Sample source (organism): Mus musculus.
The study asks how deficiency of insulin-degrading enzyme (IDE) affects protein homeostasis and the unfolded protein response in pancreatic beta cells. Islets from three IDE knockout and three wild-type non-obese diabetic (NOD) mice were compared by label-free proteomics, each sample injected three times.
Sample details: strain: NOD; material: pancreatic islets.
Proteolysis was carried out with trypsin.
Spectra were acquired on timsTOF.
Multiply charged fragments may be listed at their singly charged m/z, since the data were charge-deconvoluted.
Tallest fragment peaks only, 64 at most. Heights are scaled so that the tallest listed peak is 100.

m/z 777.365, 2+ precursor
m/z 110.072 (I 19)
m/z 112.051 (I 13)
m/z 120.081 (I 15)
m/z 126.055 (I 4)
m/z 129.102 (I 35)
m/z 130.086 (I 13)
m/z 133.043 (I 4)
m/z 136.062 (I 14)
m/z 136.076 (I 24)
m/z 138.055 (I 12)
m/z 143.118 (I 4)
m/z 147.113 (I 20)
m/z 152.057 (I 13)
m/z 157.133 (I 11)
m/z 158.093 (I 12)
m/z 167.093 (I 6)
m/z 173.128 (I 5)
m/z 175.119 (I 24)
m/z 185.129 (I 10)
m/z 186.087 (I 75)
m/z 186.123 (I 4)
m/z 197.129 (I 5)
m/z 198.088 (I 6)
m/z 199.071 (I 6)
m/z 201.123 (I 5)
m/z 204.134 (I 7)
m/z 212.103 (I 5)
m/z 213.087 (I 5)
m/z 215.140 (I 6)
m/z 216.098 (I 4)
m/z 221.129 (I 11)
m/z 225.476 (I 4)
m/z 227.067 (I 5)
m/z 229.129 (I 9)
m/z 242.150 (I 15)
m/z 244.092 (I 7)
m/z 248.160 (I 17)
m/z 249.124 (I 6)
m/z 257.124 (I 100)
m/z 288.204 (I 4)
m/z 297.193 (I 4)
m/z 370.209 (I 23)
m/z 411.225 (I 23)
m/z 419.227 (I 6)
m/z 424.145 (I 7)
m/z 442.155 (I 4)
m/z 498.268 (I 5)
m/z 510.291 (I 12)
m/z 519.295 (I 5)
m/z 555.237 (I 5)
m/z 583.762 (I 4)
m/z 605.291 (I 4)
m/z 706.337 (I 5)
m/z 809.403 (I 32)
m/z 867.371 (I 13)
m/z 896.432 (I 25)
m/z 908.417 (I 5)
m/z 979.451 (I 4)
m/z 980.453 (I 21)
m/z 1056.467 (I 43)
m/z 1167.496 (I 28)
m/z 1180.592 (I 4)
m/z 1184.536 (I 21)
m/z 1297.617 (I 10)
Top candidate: (cam)-AGALQC(cam)SPSDVYTK
Certainty: leaning
Measured neutral mass: 1552.715 Da
Identified fragments: y1-18 (129.102) | y1-17 (130.086) | imm(C(cam)) (133.043) | imm(Y) (136.076) | y1 (147.113) | internal AL-28 (157.133) | a2 (158.093) | internal AL (185.129) | b2 (186.087) | a3 (229.129) | internal LQ (242.150) | y2 (248.160) | b3 (257.124) | b4 (370.209) | y3 (411.225) | b5 (498.268) | y4 (510.291) | y10-18^2 (583.762) | y7 (809.403) | y8 (896.432) | y9 (1056.467) | y10-17 (1167.496) | y10 (1184.536) | y11 (1297.617)